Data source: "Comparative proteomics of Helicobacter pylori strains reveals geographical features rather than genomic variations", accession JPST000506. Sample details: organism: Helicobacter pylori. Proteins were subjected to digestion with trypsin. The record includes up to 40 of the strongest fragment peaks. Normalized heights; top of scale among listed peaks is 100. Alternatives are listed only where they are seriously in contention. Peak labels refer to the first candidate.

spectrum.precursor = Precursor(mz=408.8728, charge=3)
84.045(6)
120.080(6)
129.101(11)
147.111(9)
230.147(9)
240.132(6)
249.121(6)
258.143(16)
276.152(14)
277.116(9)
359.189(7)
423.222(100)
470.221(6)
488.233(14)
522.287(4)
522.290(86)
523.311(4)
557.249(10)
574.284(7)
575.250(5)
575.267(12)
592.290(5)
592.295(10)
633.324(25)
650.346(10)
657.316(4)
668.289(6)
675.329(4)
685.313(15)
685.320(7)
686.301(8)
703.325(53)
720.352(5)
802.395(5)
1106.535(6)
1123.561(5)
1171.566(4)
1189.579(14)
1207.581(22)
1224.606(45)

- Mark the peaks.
  147.111 y1 | 276.152 y2 | 423.222 y3 | 522.290 y4 | 650.346 y5 | 1123.561 y9 | 230.147 b2 | 359.189 b3 | 488.233 b4 | 575.267 b5 | 703.325 b6 | 802.395 b7 | 129.101 y1-H2O | 258.143 y2-H2O | 633.324 y5-NH3 | 720.352 y6-NH3 | 1106.535 y9-NH3 | 470.221 b4-H2O | 557.249 b5-H2O | 685.313 b6-H2O | 686.301 b6-NH3 | 675.329 a6 | 1224.606 p | 249.121 FE-CO internal | 277.116 FE internal | 84.045 imm E-H2O | 120.080 imm F

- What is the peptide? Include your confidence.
  - TKEESQVFEK, probability 0.99

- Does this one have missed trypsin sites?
  n = 1; after K2.

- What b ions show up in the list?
  b2, b3, b4, b5, b6 and b7.

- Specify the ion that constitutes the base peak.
  m/z 423.222, ion y3, the last 3 residues (FEK), charge 1+.